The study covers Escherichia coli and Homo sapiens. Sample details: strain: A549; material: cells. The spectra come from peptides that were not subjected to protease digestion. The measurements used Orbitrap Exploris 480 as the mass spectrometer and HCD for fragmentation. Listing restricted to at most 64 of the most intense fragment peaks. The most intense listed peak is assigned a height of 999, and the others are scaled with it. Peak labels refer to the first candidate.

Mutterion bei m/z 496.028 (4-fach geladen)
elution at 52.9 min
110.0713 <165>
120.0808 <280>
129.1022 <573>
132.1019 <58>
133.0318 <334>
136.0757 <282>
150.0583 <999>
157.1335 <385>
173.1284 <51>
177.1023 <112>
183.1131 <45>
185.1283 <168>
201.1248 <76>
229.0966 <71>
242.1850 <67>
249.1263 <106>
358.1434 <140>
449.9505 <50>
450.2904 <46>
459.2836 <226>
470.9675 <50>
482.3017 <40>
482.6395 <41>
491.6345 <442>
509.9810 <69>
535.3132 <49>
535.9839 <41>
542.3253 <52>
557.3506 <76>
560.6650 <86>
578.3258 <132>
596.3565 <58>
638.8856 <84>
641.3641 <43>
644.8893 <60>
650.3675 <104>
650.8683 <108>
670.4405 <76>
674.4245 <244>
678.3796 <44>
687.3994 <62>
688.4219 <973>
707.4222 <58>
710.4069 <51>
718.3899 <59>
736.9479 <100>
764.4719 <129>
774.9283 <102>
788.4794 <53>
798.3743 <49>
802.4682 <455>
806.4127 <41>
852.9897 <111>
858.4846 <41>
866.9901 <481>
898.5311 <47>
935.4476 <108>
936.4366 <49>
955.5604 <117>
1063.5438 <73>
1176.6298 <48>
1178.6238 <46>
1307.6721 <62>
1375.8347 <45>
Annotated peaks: 110.0713 H immonium | 150.0583 y1+ | 157.1335 a2+ | 185.1283 b2+ | 242.1850 int LK | 249.1263 y2+ | 358.1434 int PME | 459.2836 b13+++ | 491.6345 b14+++ | 535.3132 b15+++ | 557.3506 b5+ | 578.3258 b16+++ | 638.8856 b12++ | 688.4219 b13++ | 736.9479 b14++ | 802.4682 b15++ | 866.9901 b16++ | 1375.8347 b13+
Rank 1: ALLKMLKHGRAGVPMEVM
Confidence in the match: 0.99
Alternatives: -
Modifications: none
Chemical formula: C87H153N25O21S3
Monoisotopic mass: 1980.0835 Da
Protein match: 26S proteasome non-ATPase regulatory subunit 14 (PSMD14, O00487)
Species: Homo sapiens
Neutral mass: 1980.083 Da
Order not fixed by the main ion series: A1-L2, L3-M5, L6-G12